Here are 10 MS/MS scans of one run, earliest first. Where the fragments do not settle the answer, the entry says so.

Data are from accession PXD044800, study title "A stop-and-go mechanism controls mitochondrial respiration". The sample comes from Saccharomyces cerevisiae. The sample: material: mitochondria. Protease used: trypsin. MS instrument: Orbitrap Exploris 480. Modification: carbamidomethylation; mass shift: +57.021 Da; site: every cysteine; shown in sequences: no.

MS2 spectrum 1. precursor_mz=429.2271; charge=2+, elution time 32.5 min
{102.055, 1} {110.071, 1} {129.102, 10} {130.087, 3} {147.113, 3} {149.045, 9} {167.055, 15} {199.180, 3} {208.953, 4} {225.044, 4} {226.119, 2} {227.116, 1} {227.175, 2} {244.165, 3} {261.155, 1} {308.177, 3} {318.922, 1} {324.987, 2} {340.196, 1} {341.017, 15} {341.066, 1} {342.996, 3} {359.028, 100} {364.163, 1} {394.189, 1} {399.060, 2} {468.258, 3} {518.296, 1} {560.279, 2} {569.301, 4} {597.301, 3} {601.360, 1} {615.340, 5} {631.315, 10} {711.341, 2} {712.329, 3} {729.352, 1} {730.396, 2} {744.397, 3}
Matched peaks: y1 +K at 147.113, y6 at 729.352, b3 +KT(-h2o)Q at 340.196, b4 +Q at 468.258, b6 +NE at 711.341, y1-H2O at 129.102, y1-NH3 at 130.087, y6-NH3 at 712.329, b4-NH3^2 at 226.119, imm(E) at 102.055
Proposed peptides:
1. KT(-h2o)QQNEK - very weak, 20%
2. KQNPNEK - very weak, 15%
3. other - moderate, 65%
The evidence is split between these peptides.

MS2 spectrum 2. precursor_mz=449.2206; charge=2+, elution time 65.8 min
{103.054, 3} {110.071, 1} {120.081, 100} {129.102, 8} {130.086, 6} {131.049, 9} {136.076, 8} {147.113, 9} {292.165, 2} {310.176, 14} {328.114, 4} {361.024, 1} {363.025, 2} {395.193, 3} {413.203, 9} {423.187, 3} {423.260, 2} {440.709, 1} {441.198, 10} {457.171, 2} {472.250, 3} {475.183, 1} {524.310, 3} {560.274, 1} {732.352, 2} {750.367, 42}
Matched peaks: y1 +K at 147.113, y2 +Y at 310.176, y3 +L at 423.260, y4 +T at 524.310, y6 +Q(-nh3)D at 750.367, b4 at 475.183, y1-H2O at 129.102, y1-NH3 at 130.086, y2-H2O at 292.165, y6-H2O at 732.352, b4-H2O at 457.171, precursor-NH3^2 at 440.709, internal Q(-nh3)DT at 328.114, internal Q(-nh3)DTL at 441.198, imm(F) at 120.081, imm(Y) at 136.076
Proposed peptides:
1. FQ(-nh3)DTLYK - moderate, 70%
2. other - very weak, 30%

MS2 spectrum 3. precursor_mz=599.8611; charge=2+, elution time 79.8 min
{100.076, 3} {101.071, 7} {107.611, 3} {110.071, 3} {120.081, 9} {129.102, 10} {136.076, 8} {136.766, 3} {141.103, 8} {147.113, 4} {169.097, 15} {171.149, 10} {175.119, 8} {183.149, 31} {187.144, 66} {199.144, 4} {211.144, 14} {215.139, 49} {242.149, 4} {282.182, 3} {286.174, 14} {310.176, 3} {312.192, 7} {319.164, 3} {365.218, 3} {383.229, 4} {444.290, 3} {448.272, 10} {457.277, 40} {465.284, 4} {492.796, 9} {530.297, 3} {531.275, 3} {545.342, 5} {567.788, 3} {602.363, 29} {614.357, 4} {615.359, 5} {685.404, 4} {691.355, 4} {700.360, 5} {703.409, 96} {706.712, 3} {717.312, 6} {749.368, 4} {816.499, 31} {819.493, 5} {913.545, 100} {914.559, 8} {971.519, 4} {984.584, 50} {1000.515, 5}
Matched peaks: y1 +R at 175.119, y3 +IK(fo) at 444.290, y4 +T at 545.342, y5 +G at 602.363, y6 +T at 703.409, y7 +I at 816.499, y8 +P at 913.545, y8^2 at 457.277, y9 +A at 984.584, y9^2 at 492.796, b2 +TI at 215.139, b3 +A at 286.174, b4 +P at 383.229, y6-H2O at 685.404, y8-H2O^2 at 448.272, b4-H2O at 365.218, a2 at 187.144, internal AP-CO at 141.103, internal AP at 169.097, internal PI-CO at 183.149, internal PI at 211.144, internal IAP at 282.182, internal PIT at 312.192
Proposed peptides:
1. TIAPITGTIK(fo)R - strong, 90%
Matched intensity: 81%
Bonds covered: 8 of 10

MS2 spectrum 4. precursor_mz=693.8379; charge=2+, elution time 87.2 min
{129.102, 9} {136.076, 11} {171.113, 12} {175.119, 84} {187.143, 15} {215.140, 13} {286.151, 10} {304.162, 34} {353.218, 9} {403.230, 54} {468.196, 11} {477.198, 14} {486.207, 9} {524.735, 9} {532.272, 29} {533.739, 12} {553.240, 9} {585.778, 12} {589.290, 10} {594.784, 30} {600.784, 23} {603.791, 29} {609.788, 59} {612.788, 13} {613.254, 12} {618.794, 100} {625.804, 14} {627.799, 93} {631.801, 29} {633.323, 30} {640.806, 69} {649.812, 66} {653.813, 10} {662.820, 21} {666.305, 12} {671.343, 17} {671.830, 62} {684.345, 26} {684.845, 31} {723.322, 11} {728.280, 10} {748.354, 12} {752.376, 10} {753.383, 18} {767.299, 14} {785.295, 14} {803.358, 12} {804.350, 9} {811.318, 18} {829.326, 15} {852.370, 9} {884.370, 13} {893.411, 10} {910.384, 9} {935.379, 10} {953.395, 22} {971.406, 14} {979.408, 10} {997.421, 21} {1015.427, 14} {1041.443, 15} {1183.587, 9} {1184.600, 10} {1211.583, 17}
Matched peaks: y1 +R at 175.119, y2 +E at 304.162, y3 +V at 403.230, y4 +E at 532.272, y5 +T at 633.323, b2 +LT at 215.140, y2-H2O at 286.151, y9-H2O at 1041.443, a2 at 187.143
Proposed peptides:
1. LTISVTDTEVER + an aluminium ion in place of three protons (+23.958 Da) (site open) - strong, 90%

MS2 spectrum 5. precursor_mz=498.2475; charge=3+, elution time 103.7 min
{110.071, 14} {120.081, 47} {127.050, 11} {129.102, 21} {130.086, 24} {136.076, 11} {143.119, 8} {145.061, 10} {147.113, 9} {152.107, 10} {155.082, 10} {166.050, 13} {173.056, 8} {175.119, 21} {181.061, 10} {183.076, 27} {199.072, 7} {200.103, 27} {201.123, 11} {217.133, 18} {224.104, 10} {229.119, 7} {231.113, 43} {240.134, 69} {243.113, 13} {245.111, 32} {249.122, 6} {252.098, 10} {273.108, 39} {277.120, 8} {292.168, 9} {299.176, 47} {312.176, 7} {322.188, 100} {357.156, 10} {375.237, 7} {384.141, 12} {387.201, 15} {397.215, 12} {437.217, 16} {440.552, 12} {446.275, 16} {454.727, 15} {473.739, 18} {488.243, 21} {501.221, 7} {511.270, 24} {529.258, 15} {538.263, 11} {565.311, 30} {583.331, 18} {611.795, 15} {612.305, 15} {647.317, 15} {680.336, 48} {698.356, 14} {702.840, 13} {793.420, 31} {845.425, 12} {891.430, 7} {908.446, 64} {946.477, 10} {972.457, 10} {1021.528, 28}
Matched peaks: -
Proposed peptides: no peptide assigned

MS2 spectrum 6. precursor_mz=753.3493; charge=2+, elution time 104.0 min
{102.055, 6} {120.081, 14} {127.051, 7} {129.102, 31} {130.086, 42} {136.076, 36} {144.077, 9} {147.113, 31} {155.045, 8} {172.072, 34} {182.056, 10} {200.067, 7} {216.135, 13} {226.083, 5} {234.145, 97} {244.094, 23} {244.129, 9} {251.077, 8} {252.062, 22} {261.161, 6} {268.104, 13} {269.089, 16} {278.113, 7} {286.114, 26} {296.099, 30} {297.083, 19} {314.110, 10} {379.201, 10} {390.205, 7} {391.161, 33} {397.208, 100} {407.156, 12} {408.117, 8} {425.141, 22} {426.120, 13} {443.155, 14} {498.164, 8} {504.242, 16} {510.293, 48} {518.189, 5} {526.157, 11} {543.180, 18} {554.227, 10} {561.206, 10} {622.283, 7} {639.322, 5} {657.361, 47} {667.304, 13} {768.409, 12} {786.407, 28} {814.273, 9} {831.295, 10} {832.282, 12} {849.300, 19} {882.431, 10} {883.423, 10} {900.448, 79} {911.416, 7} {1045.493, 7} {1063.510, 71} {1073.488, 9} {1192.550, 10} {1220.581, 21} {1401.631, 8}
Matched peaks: -
Proposed peptides: unidentified

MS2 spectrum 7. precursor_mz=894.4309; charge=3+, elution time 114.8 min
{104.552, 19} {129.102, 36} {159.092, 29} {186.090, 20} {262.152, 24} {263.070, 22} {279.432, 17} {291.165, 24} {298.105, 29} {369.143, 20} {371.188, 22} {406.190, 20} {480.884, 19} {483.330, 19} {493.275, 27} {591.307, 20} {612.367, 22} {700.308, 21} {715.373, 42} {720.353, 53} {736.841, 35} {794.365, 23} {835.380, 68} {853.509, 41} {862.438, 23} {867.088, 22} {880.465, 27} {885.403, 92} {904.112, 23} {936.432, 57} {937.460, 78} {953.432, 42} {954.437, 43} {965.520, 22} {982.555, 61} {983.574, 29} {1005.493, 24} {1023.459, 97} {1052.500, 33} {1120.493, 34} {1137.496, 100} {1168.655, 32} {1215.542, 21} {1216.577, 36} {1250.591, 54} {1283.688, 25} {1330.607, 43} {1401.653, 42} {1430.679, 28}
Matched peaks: y2 +SR at 262.152, y5 +TEV at 591.307, y6 +E at 720.353, y7 +D at 835.380, y8 +T at 936.432, y9 +S at 1023.459, y10 +N at 1137.496, y11 +L at 1250.591, b4 at 483.330, b5 +E at 612.367, b7 +QL at 853.509, b8 +E at 982.555, b9 +W at 1168.655, b10 +D at 1283.688, b11 +M(ox) at 1430.679, y10-NH3 at 1120.493, b8-NH3 at 965.520, internal DM(ox) at 263.070, imm(W) at 159.092
Proposed peptides:
1. KLQIEQLEWDM(ox)LNSTDETEVSR selected as M+1 - moderate, 75%
2. KLQIEQLEW(ox)DMLNSTDETEVSR selected as M+1 - very weak, 25%
The site of the modification is ambiguous.

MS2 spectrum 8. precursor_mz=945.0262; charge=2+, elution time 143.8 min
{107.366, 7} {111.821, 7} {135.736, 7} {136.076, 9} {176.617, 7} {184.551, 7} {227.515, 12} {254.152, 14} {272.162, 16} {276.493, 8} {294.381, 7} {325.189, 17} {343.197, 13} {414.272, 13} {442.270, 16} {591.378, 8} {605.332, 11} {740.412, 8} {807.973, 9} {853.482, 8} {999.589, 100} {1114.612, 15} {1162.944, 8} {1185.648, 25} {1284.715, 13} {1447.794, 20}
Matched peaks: y5 at 591.378, y9 at 999.589, y10 +D at 1114.612, y11 +A at 1185.648, y12 +V at 1284.715, y13 +Y at 1447.794, b3 +GLT at 272.162, b4 +A at 343.197, b5 +V at 442.270, b6 +Y at 605.332, b3-H2O at 254.152, b4-H2O at 325.189, a5 at 414.272, imm(Y) at 136.076
Proposed peptides:
1. GLTAVYVADPPDVIAFLK - strong, 90%
Matched intensity: 75%
Bonds covered: 8 of 17

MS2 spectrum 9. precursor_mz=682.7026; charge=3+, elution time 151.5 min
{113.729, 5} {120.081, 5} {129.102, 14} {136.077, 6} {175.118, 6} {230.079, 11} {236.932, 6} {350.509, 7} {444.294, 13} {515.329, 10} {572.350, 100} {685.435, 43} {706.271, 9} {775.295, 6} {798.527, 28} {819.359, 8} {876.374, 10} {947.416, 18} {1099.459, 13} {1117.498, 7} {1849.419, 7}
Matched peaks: y1 +R at 175.118, y4 +GVI at 444.294, y5 +A at 515.329, y6 +G at 572.350, y7 +L at 685.435, y8 +L at 798.527, b3 +DGG at 230.079, b7 at 706.271, b8 +L at 819.359, b9 +G at 876.374, b10 +A at 947.416, b12-H2O at 1117.498
Proposed peptides:
1. DGGLEM(diox)ALGASTLLLGAGVIR - strong, 85%
2. other - very weak, 15%
Matched intensity: 79%
Bonds covered: 11 of 20

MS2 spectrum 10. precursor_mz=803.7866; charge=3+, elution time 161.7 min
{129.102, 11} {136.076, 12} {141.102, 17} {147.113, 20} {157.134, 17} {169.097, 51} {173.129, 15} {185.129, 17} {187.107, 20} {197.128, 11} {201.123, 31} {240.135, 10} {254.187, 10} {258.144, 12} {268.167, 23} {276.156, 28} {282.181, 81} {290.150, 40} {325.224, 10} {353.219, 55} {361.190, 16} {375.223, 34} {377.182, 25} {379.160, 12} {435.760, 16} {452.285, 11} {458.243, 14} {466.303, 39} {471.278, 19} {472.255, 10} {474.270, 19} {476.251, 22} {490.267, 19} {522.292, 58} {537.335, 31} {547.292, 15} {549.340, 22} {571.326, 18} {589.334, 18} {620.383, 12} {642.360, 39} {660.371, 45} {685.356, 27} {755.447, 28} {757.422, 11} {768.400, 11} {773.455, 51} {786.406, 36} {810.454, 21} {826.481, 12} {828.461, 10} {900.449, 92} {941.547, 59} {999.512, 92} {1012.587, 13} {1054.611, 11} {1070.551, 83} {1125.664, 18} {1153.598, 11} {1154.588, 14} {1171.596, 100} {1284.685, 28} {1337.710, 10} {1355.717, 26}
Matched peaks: y1 +K at 147.113, y2 +E at 276.156, y3 +V at 375.223, y4 +F at 522.292, y5 +Y at 685.356, y6 +T at 786.406, y7 +N at 900.449, y8 +V at 999.512, y9 +A at 1070.551, y10 +T at 1171.596, y11 +L at 1284.685, y12 +A at 1355.717, b2 +IS at 201.123, b4 +VW(kyn) at 490.267, b5 +V at 589.334, b6 +A at 660.371, b7 +L at 773.455, b9 +PA at 941.547, b11 +IA at 1125.664, y1-H2O at 129.102, y2-H2O at 258.144, y6-H2O at 768.400, y10-H2O at 1153.598, y12-H2O at 1337.710, b3-H2O at 282.181, b4-H2O at 472.255, b5-H2O at 571.326, b6-H2O at 642.360, b7-H2O at 755.447, a2 at 173.129, internal PA-CO at 141.102, internal AL-CO at 157.134, internal PA at 169.097, internal AL at 185.129, internal SV at 187.107, internal VW(kyn) at 290.150, internal ALPA at 353.219, internal SVW(kyn) at 377.182, internal NTY at 379.160, internal PAIAL at 466.303, internal W(kyn)VAL at 474.270, internal SVW(kyn)V at 476.251, imm(Y) at 136.076
Proposed peptides:
1. ISVW(kyn)VALPAIALTAVNTYFVEK - strong, 90%
Matched intensity: 82%
Bonds covered: 18 of 21